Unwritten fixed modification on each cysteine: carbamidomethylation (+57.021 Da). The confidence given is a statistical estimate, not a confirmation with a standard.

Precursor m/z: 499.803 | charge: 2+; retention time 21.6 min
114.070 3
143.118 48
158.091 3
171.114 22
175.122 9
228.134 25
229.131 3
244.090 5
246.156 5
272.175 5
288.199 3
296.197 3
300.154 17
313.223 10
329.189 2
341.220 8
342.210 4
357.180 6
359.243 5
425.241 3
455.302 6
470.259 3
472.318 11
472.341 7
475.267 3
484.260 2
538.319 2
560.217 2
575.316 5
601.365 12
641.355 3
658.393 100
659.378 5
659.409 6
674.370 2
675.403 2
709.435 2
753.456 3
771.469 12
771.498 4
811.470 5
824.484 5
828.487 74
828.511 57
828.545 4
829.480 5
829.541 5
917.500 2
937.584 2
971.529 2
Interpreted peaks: a(2) = 143.118; y(1)-NH3 = 158.091; b(2) = 171.114; y(1) = 175.122; b(3) = 228.134; y(2)-NH3 = 229.131; y(2) = 246.156; internal IGE = 300.154; a(4) = 313.223; b(4) = 341.220; y(3)-NH3 = 342.210; y(3) = 359.243; y(4)-NH3 = 455.302; y(4) = 472.318; y(5) = 601.365; y(6)-NH3 = 641.355; y(6) = 658.393; b(8) = 753.456; y(7) = 771.469; y(8)-NH3 = 811.470; b(9) = 824.484; y(8) = 828.487
Suggested sequence: AVGIGELLAR - confident, 99%
Formula: C44H79N13O13; Calculated mass: 997.5920 Da; Matched intensity: 72%; Bond coverage: 8 of 9; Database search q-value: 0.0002; Observed mass: 997.591 Da

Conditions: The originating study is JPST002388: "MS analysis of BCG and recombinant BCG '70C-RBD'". Sample details: organism: Mycobacterium bovis BCG; medium: Sauton medium; extract: SDS-PAGE gel band, in-gel trypsin digest. The peptides come from proteins digested with trypsin. Analysis was carried out on TripleTOF 5600.